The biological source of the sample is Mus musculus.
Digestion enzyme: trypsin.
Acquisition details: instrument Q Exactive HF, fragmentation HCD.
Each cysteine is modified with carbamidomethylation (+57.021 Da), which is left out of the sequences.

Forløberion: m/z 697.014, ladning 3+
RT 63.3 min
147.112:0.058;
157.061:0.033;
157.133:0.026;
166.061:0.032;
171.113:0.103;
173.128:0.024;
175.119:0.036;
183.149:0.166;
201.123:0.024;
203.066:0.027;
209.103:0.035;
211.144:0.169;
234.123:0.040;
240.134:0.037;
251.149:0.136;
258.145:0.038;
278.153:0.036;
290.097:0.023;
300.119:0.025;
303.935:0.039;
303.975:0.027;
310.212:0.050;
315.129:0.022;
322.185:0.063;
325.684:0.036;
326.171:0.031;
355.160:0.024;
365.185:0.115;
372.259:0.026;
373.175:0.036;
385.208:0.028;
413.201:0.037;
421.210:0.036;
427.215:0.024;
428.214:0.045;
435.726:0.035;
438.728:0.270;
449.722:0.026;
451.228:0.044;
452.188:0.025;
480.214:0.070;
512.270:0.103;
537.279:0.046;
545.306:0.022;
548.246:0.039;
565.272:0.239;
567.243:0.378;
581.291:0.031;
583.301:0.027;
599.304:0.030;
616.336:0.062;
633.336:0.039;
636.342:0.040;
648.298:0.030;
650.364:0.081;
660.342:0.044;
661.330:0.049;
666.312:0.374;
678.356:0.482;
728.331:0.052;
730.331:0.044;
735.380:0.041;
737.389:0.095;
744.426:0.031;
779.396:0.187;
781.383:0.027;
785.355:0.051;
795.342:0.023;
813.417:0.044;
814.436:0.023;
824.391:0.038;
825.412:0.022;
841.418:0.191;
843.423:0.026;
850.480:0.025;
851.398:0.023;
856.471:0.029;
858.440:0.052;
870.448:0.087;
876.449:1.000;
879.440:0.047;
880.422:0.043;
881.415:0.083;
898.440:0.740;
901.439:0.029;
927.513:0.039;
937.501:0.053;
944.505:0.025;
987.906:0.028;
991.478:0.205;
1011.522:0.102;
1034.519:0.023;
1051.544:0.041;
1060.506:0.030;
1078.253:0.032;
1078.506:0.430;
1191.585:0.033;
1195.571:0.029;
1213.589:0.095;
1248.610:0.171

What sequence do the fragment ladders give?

The 3+ precursor ion, m/z 697.014, has neutral mass 2088.020 Da.

y ions read from the C-terminal end; the starting point is water plus a proton (19.018):
y1 147.112: +128.094 = K
y2 278.153: +131.041 = M
y3 365.185: +87.032 = S
y4 480.214: +115.029 = D
y5 567.243: +87.029 = S
y6 666.312: +99.069 = V
y7 779.396: +113.084 = L/I
y8 876.449: +97.053 = P
y9 991.478: +115.029 = D
y10 1078.506: +87.028 = S
y11 1191.585: +113.079 = L/I
y12 1248.610: +57.025 = G
Last y ion to whole peptide (MH+): 840.42 = an unread stretch

b-ion ladder, read starting at the N-terminus, from a single proton (1.007):
b2 251.149: +250.142 = a gap that could be H + L/I
b3 322.185: +71.036 = A
b4 451.228: +129.043 = E
b5 565.272: +114.044 = N
b6 678.356: +113.084 = L/I
b7 841.418: +163.062 = Y
b8 898.440: +57.022 = G
b9 1011.522: +113.082 = L/I
b11 1213.589: +202.067 = a gap that could be A + M, or D + S

From these steps alone: <gap 250.142>AENLYGLSDPLVSDSMK. L stands for leucine or isoleucine, which have the same mass.

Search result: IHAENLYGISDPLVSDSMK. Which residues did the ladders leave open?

250.142: IH, 250.143 by calculation
Peptide mass: 2088.020 Da (calculated).

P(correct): 99%
Marked peaks: 147.112: y1; 171.113: internal-GI; 173.128: internal-IS-CO; 183.149: internal-PL-CO; 201.123: internal-IS; 203.066: internal-SD; 209.103: internal-HA; 211.144: internal-PL; 240.134: internal-GIS-H2O; 251.149: b2; 258.145: internal-GIS; 278.153: y2; 290.097: internal-SDS; 300.119: internal-SDP; 310.212: internal-PLV; 315.129: internal-AEN; 322.185: b3; 326.171: internal-DPL; 365.185: y3; 413.201: internal-ISDP; 421.210: b7++; 428.214: internal-AENL; 438.728: y8++; 449.722: b8++; 451.228: b4; 452.188: internal-HAEN; 480.214: y4; 512.270: internal-PLVSD; 537.279: a5; 548.246: b5-NH3; 565.272: b5; 567.243: y5; 599.304: internal-PLVSDS; 648.298: y6-H2O; 650.364: a6; 660.342: b6-H2O; 661.330: b6-NH3; 666.312: y6; 678.356: b6; 779.396: y7; 824.391: b7-NH3; 841.418: b7; 858.440: y8-H2O; 870.448: a8; 876.449: y8; 880.422: b8-H2O; 881.415: b8-NH3; 898.440: b8; 991.478: y9; 1011.522: b9; 1078.506: y10; 1191.585: y11; 1195.571: b11-H2O; 1213.589: b11; 1248.610: y12